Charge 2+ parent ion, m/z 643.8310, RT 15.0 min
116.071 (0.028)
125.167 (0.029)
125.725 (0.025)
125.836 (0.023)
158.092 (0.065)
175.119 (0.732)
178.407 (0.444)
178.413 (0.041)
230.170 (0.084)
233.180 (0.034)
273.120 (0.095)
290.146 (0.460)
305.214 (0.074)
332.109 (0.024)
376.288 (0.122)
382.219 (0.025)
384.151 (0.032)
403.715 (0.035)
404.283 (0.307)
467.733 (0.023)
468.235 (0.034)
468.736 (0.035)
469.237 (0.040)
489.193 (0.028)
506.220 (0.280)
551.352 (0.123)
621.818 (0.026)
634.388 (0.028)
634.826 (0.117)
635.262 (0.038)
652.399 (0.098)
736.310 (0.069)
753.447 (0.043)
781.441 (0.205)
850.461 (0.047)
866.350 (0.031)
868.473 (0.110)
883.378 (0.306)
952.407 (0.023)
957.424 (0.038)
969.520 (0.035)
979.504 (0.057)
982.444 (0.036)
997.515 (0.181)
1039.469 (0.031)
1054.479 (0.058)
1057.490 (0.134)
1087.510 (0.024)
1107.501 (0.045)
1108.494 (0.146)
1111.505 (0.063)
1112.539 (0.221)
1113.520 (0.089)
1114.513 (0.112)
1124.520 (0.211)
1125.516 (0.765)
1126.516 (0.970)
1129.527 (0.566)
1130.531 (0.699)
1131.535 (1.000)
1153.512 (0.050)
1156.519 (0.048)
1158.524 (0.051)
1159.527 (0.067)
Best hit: [TMTpro]-VFTESEDR
P(correct): 0.99
Alternative assignments: none in contention
Modified residues: a TMTpro tag on the N-terminus
Formula: C49[13C]7H88N12[15N]2O20
Theoretical neutral mass: 1285.6475 Da
Precursor mass error: -0.0 ppm
Matched intensity: 39%
Neutral mass: 1285.647 Da
Interpreted peaks:
m/z 158.092: y1-NH3
m/z 175.119: y1
m/z 273.120: y2-NH3
m/z 290.146: y2
m/z 305.214: tag ion
m/z 332.109: internal SED
m/z 376.288: a1
m/z 404.283: b1
m/z 489.193: y4-NH3
m/z 506.220: y4
m/z 551.352: b2
m/z 634.388: b3-H2O
m/z 634.826: precursor-H2O++
m/z 635.262: y5
m/z 652.399: b3
m/z 736.310: y6
m/z 753.447: a4
m/z 781.441: b4
m/z 850.461: b5-H2O
m/z 866.350: y7-NH3
m/z 868.473: b5
m/z 883.378: y7
m/z 969.520: a6
m/z 979.504: b6-H2O
m/z 997.515: b6
m/z 1112.539: b7

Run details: The sample was obtained from Homo sapiens. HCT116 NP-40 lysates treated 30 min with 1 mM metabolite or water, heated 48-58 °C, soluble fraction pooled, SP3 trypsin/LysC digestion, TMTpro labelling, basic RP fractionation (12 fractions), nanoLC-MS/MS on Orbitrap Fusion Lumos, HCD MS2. The sample: strain: HCT116; material: cell lysate; extract: soluble fraction after 48-58 °C heat gradient; multiplexed treatments: water control, O-acetyl-ADP-ribose, ADP-ribose, nicotinamide, NAD, AMP (1 mM each). Cleaved with trypsin. Recorded with HCD fragmentation (instrument: Orbitrap Fusion Lumos).